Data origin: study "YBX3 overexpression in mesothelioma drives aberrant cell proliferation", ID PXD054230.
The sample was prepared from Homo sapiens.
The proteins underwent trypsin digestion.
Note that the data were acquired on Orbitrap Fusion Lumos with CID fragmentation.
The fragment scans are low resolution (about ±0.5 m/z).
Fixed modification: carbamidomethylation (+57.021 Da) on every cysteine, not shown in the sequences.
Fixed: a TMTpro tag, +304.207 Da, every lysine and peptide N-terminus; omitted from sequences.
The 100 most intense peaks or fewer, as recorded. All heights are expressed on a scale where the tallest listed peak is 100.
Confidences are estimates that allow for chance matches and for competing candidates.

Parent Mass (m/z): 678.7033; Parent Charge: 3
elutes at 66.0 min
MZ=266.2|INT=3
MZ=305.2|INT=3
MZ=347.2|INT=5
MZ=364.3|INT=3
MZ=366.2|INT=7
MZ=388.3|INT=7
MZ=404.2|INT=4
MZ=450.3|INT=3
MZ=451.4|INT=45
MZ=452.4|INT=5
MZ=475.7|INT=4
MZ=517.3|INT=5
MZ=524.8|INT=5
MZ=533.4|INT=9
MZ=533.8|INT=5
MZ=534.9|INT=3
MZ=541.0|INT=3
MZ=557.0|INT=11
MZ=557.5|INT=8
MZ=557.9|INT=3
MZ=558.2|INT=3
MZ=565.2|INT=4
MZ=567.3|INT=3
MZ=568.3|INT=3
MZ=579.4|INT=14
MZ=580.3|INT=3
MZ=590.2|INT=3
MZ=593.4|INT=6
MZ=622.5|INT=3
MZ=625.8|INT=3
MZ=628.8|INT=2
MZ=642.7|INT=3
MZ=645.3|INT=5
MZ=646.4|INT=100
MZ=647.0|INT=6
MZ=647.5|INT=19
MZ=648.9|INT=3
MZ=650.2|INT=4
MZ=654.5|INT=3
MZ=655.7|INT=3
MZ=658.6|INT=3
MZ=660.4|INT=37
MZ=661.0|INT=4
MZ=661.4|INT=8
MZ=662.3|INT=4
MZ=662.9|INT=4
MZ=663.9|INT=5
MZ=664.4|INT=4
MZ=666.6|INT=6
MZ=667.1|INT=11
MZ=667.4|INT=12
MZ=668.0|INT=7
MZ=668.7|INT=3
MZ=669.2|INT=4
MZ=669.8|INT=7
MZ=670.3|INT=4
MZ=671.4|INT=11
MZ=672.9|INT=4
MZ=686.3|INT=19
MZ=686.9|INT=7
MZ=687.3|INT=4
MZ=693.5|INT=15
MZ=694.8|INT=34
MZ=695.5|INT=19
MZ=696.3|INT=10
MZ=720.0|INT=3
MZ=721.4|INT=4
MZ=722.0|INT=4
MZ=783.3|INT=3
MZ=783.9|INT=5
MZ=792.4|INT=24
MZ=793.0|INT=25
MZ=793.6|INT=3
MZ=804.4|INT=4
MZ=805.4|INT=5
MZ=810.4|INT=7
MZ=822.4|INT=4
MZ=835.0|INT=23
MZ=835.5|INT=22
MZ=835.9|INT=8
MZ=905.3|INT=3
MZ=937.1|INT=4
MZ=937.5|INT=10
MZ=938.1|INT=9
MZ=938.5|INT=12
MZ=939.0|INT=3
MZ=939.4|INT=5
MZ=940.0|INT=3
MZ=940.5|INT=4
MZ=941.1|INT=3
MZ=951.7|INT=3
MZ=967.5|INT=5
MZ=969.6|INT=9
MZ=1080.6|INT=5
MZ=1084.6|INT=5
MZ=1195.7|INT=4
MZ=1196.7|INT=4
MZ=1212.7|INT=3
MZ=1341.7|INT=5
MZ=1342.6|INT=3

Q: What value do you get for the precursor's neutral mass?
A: Mass (neutral) 2033.088 Da, computed as (m/z − 1.00728) × 3.

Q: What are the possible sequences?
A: VLEPPEDQENQK, 0.99

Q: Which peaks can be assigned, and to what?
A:
- 451.4: y1
- 452.4: y1 iso1
- 533.4: y6²⁺
- 579.4: y2
- 580.3: y2 iso1
- 646.4: b3 or y8²⁺
- 671.4: b9²⁺
- 693.5: y3
- 694.8: y9²⁺
- 792.4: b11²⁺
- 969.6: b6
- 1084.6: b7
- 1212.7: b8
- 1341.7: b9
- 1342.6: b9 iso1

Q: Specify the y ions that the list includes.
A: y1, y2, y3, y6 and y9.

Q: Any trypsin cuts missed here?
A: There are none.